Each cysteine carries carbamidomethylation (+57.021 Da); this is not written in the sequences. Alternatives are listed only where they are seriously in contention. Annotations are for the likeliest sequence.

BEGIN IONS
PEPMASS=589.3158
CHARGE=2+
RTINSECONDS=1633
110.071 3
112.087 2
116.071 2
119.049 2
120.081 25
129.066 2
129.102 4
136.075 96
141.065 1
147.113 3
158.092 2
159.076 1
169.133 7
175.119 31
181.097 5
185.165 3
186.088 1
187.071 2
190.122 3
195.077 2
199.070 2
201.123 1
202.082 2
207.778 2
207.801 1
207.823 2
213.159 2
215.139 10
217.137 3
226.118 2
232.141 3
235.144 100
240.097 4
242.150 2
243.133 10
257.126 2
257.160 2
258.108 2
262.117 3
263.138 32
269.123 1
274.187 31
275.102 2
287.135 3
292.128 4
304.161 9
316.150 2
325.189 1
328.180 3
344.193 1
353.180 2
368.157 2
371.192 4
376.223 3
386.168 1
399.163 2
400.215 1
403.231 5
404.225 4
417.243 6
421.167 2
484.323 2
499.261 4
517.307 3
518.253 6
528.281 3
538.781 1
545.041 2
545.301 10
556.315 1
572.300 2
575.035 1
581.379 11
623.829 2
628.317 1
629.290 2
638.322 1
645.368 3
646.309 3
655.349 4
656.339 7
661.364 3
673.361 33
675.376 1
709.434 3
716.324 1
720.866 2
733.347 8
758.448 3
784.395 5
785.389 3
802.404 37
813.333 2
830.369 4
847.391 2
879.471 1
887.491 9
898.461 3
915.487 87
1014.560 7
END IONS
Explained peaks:
175.12 → y1 +R
304.16 → y2 +E
417.24 → y3 +I
545.30 → y4 +Q
673.36 → y5 +Q
802.40 → y6 +E
915.49 → y7 +L
1014.56 → y8 +V
263.14 → b2 +YV
376.22 → b3 +L
158.09 → y1-NH3
287.14 → y2-NH3
400.22 → y3-NH3
528.28 → y4-NH3
655.35 → y5-H2O
656.34 → y5-NH3
328.18 → y5-H2O²⁺
784.40 → y6-H2O
898.46 → y7-NH3
235.14 → a2
185.17 → VL-CO internal
213.16 → VL internal
215.14 → LE-CO internal
240.10 → EQ-H2O internal
242.15 → QI internal
243.13 → LE internal
257.13 → QQ internal
258.11 → EQ internal
353.18 → LEQ-H2O internal
368.16 → EQQ-H2O internal
371.19 → LEQ internal
386.17 → EQQ internal
112.09 → imm(R-NH3)
136.08 → imm(Y)
Candidate: YVLEQQIER
Confidence: confident
Chemical formula: C52H84N14O17
Calculated mass: 1176.6139 Da
Precursor error: +2.7 ppm
Share of listed intensity explained: 70%
Bonds covered: 8 of 8
Measured neutral mass: 1176.617 Da
Peptide ends: one end was not made by the enzyme

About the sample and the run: Proteins were subjected to digestion with trypsin. Instrument and fragmentation method: Q Exactive, HCD.